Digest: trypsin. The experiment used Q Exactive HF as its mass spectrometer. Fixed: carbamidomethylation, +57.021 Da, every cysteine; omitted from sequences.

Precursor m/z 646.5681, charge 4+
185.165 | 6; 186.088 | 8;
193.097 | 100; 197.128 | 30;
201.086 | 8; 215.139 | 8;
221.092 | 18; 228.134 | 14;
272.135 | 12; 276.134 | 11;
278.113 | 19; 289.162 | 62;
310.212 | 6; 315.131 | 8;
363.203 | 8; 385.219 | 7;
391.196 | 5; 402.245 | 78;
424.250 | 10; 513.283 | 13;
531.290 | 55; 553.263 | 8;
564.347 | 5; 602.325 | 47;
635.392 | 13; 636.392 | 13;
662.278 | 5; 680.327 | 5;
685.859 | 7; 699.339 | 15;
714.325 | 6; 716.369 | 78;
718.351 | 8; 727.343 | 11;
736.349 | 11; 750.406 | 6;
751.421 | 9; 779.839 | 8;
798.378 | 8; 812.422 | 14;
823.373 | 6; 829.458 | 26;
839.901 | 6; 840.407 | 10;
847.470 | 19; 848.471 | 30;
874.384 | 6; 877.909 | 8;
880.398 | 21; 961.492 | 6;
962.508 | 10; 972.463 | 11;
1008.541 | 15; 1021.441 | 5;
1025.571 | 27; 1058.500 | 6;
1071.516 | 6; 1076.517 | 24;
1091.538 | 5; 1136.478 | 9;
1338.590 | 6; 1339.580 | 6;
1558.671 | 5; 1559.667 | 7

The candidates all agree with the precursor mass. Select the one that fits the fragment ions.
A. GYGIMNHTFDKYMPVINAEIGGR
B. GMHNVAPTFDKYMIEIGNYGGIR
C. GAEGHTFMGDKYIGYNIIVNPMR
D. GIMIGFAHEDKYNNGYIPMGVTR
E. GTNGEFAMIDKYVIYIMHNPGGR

It's A: GYGIMNHTFDKYMPVINAEIGGR. How many b and y ions does each candidate match? 18 for A, 1 for B, 1 for C, 1 for D and 1 for E.

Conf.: 99%
What each peak is:
int. NA 186.088
a2 193.097
int. PV 197.128
int. AE 201.086
b2 221.092
int. IN 228.134
y3-17 272.135
b3 278.113
y3 289.162
int. PVI 310.212
int. NAE 315.131
a4 363.203
y4-17 385.219
b4 391.196
y4 402.245
y10^2 513.283
y5 531.290
y6 602.325
y7-17 699.339
b12^2 714.325
y7 716.369
b13^2 779.839
y8-17 812.422
y8 829.458
b8 874.384
b15^2 877.909
y10-17 1008.541
b9 1021.441
y10 1025.571
b10 1136.478
b13 1558.671
b13 13C 1559.667